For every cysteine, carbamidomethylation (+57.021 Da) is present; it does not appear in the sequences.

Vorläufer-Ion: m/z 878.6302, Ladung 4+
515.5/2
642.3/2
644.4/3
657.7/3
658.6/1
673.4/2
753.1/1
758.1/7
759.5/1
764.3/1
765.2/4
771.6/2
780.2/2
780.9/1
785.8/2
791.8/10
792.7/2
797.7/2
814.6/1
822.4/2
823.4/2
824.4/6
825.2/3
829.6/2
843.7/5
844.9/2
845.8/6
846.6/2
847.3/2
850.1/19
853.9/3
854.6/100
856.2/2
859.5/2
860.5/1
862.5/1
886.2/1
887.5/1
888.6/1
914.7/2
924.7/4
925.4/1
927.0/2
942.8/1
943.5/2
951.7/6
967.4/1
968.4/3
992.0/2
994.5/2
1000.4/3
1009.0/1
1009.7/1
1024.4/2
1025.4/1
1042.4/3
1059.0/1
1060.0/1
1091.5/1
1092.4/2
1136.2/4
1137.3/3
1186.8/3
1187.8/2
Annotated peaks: 642.3 b6, 644.4 y5, 791.8 y21-H3PO4+++, 854.6 parent-H3PO4++++, 1042.4 b10, 1136.2 y20-H3PO4++, 1186.8 y21-H3PO4++
Match: [Gln->pyro-Glu]-QKSDAEEDGVTGS[Phospho]QDEEDSKPKAEEDEILNR
Match probability: 0.55
Competing matches: [Gln->pyro-Glu]-QKSDAEEDGVT[Phospho]GSQDEEDSKPKAEEDEILNR - 0.35; [Gln->pyro-Glu]-QKSDAEEDGVTGSQDEEDS[Phospho]KPKAEEDEILNR - 0.05
From protein: Calnexin (Canx, P35564)
Taxon: Mus musculus

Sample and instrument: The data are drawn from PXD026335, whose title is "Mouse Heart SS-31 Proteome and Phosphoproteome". Sample from Mus musculus. Recorded for this sample: material: heart; extract: phosphopeptide enrichment (Fe-IMAC); method: LTQ Orbitrap Velos, CID ion trap MS/MS. Protease: trypsin. Peptides were fragmented with CID. Fragment m/z values are accurate only to about 0.5.